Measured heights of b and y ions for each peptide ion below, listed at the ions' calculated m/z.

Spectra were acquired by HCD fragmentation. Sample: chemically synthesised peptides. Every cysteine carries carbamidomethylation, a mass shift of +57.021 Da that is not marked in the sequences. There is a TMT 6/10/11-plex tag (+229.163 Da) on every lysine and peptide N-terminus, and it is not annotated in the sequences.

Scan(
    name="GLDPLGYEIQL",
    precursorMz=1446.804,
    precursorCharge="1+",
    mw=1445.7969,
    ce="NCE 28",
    MZ=[400.276,515.303,612.355,725.440,782.461,932.509,945.524,1047.536,1074.567,1187.651,1315.710],
    y=[4.00,100.00,2.00,15.00,8.00,15.00,13.00,2.00,21.00,23.00,17.00],
    ion=["b2","b3","b4","b5","b6","y8","b7","y9","b8","b9","b10"]
)

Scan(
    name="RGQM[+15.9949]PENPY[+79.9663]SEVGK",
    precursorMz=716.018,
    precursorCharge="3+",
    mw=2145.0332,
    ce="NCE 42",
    MZ=[222.150,286.179,359.697,376.276,386.271,408.223,433.297,443.293,472.745,529.766,532.366,544.765,571.351,578.293,661.408,718.387,748.440,944.482,991.470,1058.525,1088.523,1202.566],
    y=[2.00,9.00,11.00,20.00,9.00,2.00,100.00,8.00,14.00,25.00,47.00,25.00,10.00,4.00,21.00,5.00,48.00,3.00,8.00,5.00,16.00,1.00],
    ion=["b2^2","b3^2","b4^2","y1","b1","b5^2","y2","b2","b6^2","b7^2","y3","y7^2","b3","b8^2","y4","b4","y5","b6","y6","b7","y7","y8"]
)

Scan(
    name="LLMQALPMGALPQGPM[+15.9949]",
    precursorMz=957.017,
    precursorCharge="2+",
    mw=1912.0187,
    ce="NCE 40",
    MZ=[166.053,263.106,320.127,343.254,448.186,456.338,545.239,587.379,715.437,786.474,899.559,1127.652,1184.673,1255.710],
    y=[24.00,96.00,79.00,50.00,5.00,54.00,29.00,40.99,89.01,100.00,43.99,2.00,3.00,2.00],
    ion=["y1","y2","y3","b1","y4","b2","y5","b3","b4","b5","b6","b8","b9","b10"]
)

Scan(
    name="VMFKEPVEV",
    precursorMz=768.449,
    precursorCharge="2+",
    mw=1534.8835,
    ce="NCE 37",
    MZ=[247.129,329.239,443.250,460.279,482.806,547.328,572.293,595.854,607.348,645.388,709.910,929.551,964.605,1076.619,1093.648,1207.659],
    y=[3.00,52.98,12.00,34.01,25.00,100.00,2.00,46.00,16.00,66.02,70.02,11.00,7.00,11.00,11.00,21.00],
    ion=["y2","b1","y4","b2","b4^2","b5^2","y5","b6^2","b3","b7^2","b8^2","y6","b4","y7","b5","y8"]
)

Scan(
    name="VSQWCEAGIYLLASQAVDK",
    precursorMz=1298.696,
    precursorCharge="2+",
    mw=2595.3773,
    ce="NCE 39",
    MZ=[329.239,376.276,416.271,491.303,544.329,590.371,661.408,730.409,789.467,876.499,890.439,947.536,1019.482,1060.620,1090.519,1147.540,1173.704,1260.624,1336.767,1423.688],
    y=[28.00,100.00,21.00,21.00,33.01,14.00,18.99,21.00,5.00,17.00,10.00,18.01,20.00,10.00,14.00,20.00,5.00,12.00,6.00,4.00],
    ion=["b1","y1","b2","y2","b3","y3","y4","b4","y5","y6","b5","y7","b6","y8","b7","b8","y9","b9","y10","b10"]
)

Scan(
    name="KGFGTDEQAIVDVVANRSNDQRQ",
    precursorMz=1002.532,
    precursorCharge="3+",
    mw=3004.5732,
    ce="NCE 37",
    MZ=[147.076,294.218,303.178,396.263,431.236,452.223,532.811,546.263,587.428,594.297,597.332,643.832,644.450,661.361,696.880,747.338,753.422,791.518,802.956,860.470,906.969,910.004,949.587,959.538,971.490,1064.614,1108.039,1193.657,1210.083,1286.656,1288.179,1321.715,1392.752,1719.932],
    y=[9.00,2.00,20.00,1.00,100.00,1.00,20.00,2.00,15.00,2.00,7.00,29.00,2.00,32.01,39.99,6.00,18.01,2.00,6.00,20.00,2.00,4.00,2.00,4.00,11.00,12.00,2.00,3.00,4.00,3.00,25.00,2.00,4.00,3.00],
    ion=["y1","b1^2","y2","b3^2","y3","y7^2","b6^2","y4","b1","y10^2","b7^2","y11^2","b2","b8^2","b9^2","y6","b10^2","b3","b11^2","b12^2","y16^2","b13^2","b5","b14^2","y17^2","b6","y20^2","b7","y22^2","y11","b20^2","b8","b9","b12"]
)

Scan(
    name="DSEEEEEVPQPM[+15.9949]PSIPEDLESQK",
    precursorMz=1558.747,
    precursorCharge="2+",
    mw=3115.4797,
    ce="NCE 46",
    MZ=[345.197,376.276,432.229,504.334,561.272,591.366,690.314,720.409,819.357,833.493,948.400,1077.442,1174.615,1176.511],
    y=[83.98,52.00,37.99,21.00,73.00,47.00,81.98,13.00,89.99,24.00,100.00,66.99,25.00,8.00],
    ion=["b1","y1","b2","y2","b3","y3","b4","y4","b5","y5","b6","b7","y8","b8"]
)

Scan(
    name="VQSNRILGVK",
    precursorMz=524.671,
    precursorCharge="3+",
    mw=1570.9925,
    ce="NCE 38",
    MZ=[238.176,323.228,329.239,376.276,407.740,457.297,457.821,464.282,475.344,514.843,520.824,532.366,544.329,549.335,558.359,598.869,622.388,645.450,658.372,758.534,1040.641,1196.731],
    y=[1.00,2.00,32.01,56.98,58.01,28.00,4.00,5.00,15.00,5.00,8.00,100.00,14.00,11.00,12.00,11.00,30.00,50.98,9.00,20.00,1.00,1.00],
    ion=["y2^2","y4^2","b1","y1","b5^2","b2","y6^2","b6^2","y2","y7^2","b7^2","y3","b3","b8^2","y8^2","b9^2","y9^2","y4","b4","y5","b7","b9"]
)

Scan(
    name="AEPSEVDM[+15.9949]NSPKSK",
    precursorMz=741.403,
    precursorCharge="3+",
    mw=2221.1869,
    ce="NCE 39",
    MZ=[301.207,376.276,430.250,459.313,463.308,502.829,527.303,559.850,614.335,633.368,690.881,740.416,743.377,820.566,842.446,848.453,896.979,917.618,957.473,1004.650,1118.693],
    y=[43.99,18.99,100.00,56.01,18.99,22.00,4.00,14.00,7.00,7.00,2.00,1.00,24.00,2.00,8.00,3.00,5.00,17.00,24.00,4.00,2.00],
    ion=["b1","y1","b2","y4^2","y2","y5^2","b3","y6^2","b4","y7^2","y8^2","y9^2","b5","y3","b6","y11^2","y12^2","y4","b7","y5","y6"]
)

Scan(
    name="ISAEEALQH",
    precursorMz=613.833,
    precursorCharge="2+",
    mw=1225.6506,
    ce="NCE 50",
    MZ=[156.077,343.254,430.286,501.323,630.366,759.409,830.446],
    y=[100.00,39.99,39.99,37.99,79.00,58.01,9.00],
    ion=["y1","b1","b2","b3","b4","b5","b6"]
)

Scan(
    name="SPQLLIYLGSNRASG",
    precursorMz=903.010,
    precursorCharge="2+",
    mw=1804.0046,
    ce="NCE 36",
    MZ=[163.071,317.202,504.252,542.314,591.284,648.306,655.398,761.390,768.482,786.459,865.494,881.566,924.453,1037.537,1044.629,1150.621,1157.713,1263.706,1391.764,1488.817],
    y=[3.00,100.00,5.00,27.00,4.00,20.00,39.99,20.00,54.98,11.00,5.00,35.01,45.00,35.01,16.00,25.00,6.00,20.00,5.00,54.00],
    ion=["y2","b1","y5","b3","y6","y7","b4","y8","b5","b12^2","b14^2","b6","y9","y10","b7","y11","b8","y12","y13","y14"]
)

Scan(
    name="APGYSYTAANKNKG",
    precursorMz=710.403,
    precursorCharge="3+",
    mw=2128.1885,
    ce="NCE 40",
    MZ=[301.207,398.260,433.297,452.803,455.282,509.824,545.343,547.340,580.861,618.345,631.385,705.377,712.917,756.433,791.935,837.964,848.957,866.475,868.440,904.598,915.002,969.488,1018.641,1040.525,1089.678,1111.562,1160.715,1225.605,1261.763,1424.826,1511.858],
    y=[100.00,3.00,11.00,5.00,9.00,8.00,7.00,18.01,9.00,12.00,10.00,18.01,5.00,10.00,1.00,6.00,2.00,9.00,6.00,6.00,43.99,6.00,8.00,4.00,10.00,2.00,10.00,2.00,9.00,3.00,2.00],
    ion=["b1","b2","y2","y4^2","b3","y5^2","y6^2","y3","y7^2","b4","y8^2","b5","y9^2","y10^2","b11^2","y11^2","b12^2","y12^2","b6","y4","y13^2","b7","y5","b8","y6","b9","y7","b10","y8","y9","y10"]
)

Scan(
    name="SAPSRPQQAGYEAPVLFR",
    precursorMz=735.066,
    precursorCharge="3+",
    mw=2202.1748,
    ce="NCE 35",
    MZ=[175.119,317.202,322.187,364.716,388.239,435.271,477.272,534.340,541.301,572.324,576.820,605.331,631.393,686.862,702.430,728.425,738.386,751.383,786.902,831.472,835.428,884.963,908.479,941.505,943.997,994.536,1015.039,1051.557,1122.594,1250.653,1378.711,1475.764,1501.760,1572.797],
    y=[64.99,22.00,10.00,16.00,40.99,6.00,8.00,5.00,7.00,11.00,8.00,18.01,24.00,18.01,50.00,4.00,6.00,85.99,100.00,18.01,18.99,43.99,25.00,13.00,14.00,11.00,12.00,42.99,32.01,17.00,5.00,27.00,6.00,7.00],
    ion=["y1","b1","y2","b5^2","b2","y3","b7^2","y4","b8^2","b4","b9^2","b10^2","y5","b11^2","y6","b5","y13^2","b12^2","b13^2","y7","b14^2","b15^2","y16^2","b16^2","y17^2","y8","b17^2","y9","y10","y11","y12","y13","b12","b13"]
)